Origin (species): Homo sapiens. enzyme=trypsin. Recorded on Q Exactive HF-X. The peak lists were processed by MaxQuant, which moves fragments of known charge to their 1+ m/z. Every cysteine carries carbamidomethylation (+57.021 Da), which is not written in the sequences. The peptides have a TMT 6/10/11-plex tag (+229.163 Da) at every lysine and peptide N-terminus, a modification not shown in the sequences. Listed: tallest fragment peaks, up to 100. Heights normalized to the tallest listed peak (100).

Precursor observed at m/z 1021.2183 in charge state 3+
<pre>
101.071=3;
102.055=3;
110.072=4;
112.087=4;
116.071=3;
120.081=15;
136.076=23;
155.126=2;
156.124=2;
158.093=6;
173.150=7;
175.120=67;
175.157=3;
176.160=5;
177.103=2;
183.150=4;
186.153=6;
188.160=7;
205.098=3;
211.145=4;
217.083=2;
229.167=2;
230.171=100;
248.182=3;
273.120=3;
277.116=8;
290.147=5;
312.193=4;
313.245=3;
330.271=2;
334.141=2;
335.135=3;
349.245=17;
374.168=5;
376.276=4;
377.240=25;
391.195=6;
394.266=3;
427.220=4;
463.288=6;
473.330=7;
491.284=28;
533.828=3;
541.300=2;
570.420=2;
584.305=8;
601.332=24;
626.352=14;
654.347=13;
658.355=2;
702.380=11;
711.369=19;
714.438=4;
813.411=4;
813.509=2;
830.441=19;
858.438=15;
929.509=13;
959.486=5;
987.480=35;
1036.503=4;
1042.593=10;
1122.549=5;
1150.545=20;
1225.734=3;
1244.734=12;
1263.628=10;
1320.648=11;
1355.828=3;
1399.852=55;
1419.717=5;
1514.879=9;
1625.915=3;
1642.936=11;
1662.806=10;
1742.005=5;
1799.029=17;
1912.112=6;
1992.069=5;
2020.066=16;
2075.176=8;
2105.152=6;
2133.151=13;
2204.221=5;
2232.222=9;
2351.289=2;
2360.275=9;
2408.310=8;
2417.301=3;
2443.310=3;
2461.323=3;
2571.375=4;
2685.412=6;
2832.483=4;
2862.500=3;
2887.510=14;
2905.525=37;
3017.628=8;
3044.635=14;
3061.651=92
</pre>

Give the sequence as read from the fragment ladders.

From precursor m/z 1021.2183 and charge 3+, the neutral mass comes to 3060.633 Da.

y series, read from the C-terminus, starting from water plus a proton (19.018):
y1 175.120: +156.102 = R
y2 290.147: +115.027 = D
y3 391.195: +101.048 = T
y5 601.332: +210.137 = a gap, perhaps L/I + P
y6 702.380: +101.048 = T
y7 830.441: +128.061 = Q
y8 929.509: +99.068 = V
y9 1042.593: +113.084 = L/I
y10 1399.852: +357.259 = K(+229.16)
y11 1514.879: +115.027 = D
y12 1642.936: +128.057 = Q
y13 1742.005: +99.069 = V
y14 1799.029: +57.024 = G
y15 1912.112: +113.083 = L/I
y16 2075.176: +163.064 = Y
y17 2204.221: +129.045 = E
y18 2351.289: +147.068 = F
y19 2408.310: +57.021 = G
y20 2571.375: +163.065 = Y
y21 2685.412: +114.037 = N
Gap from the last y ion to MH+: 376.23 = F with the terminal +229.16

b ions, from the N-terminus, starting at a proton (1.007):
b1 377.240: +376.233 = F with the terminal +229.16
b2 491.284: +114.044 = N
b3 654.347: +163.063 = Y
b4 711.369: +57.022 = G
b5 858.438: +147.069 = F
b6 987.480: +129.042 = E
b7 1150.545: +163.065 = Y
b8 1263.628: +113.083 = L/I
b9 1320.648: +57.020 = G
b10 1419.717: +99.069 = V
b12 1662.806: +243.089 = a gap, perhaps D + Q, or E + N, or G + W
b13 2020.066: +357.260 = K(+229.16)
b14 2133.151: +113.085 = L/I
b15 2232.222: +99.071 = V
b16 2360.275: +128.053 = Q
b17 2461.323: +101.048 = T

That gives FNYGFEYLGVQDKLVQT<210.137>TDR; these steps do not settle the rest. I and L are not distinguished.

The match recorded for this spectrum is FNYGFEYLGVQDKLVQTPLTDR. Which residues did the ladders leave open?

Gap 210.137 -> PL (210.137)
Its calculated mass is 3060.633 Da, and the precursor gives 3060.633.

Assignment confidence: 99%
Interpreted peaks: 101.07 (Imm-Q) | 102.06 (Imm-E) | 112.09 (Imm-R-NH3) | 120.08 (Imm-F) | 136.08 (Imm-Y) | 158.09 (y1-NH3) | 175.12 (y1) | 177.10 (int. GF-CO) | 183.15 (int. PL-CO) | 205.10 (int. GF) | 211.15 (int. PL) | 217.08 (int. TD) | 230.17 (cleaved tag) | 273.12 (y2-NH3) | 290.15 (y2) | 312.19 (int. TPL) | 334.14 (int. GFE) | 335.14 (int. NYG) | 349.25 (a1) | 374.17 (y3-NH3) | 377.24 (b1) | 391.20 (y3) | 427.22 (int. PLTD) | 463.29 (a2) | 491.28 (b2) | 570.42 (int. KLV) | 584.31 (y5-NH3) | 601.33 (y5) | 626.35 (a3) | 654.35 (b3) | 702.38 (y6) | 711.37 (b4) | 714.44 (int. QDKL) | 813.41 (y7-NH3) | 830.44 (y7) | 858.44 (b5) | 929.51 (y8) | 959.49 (a6) | 987.48 (b6) | 1042.59 (y9) | 1122.55 (a7) | 1150.55 (b7) | 1263.63 (b8) | 1320.65 (b9) | 1399.85 (y10) | 1419.72 (b10) | 1514.88 (y11) | 1625.92 (y12-NH3) | 1642.94 (y12) | 1662.81 (b12) | 1742.01 (y13) | 1799.03 (y14) | 1912.11 (y15) | 1992.07 (a13) | 2020.07 (b13) | 2075.18 (y16) | 2105.15 (a14) | 2133.15 (b14) | 2204.22 (y17) | 2232.22 (b15) | 2351.29 (y18) | 2360.28 (b16) | 2408.31 (y19) | 2443.31 (b17-H2O) | 2461.32 (b17) | 2571.38 (y20) | 2685.41 (y21) | 3061.65 (p)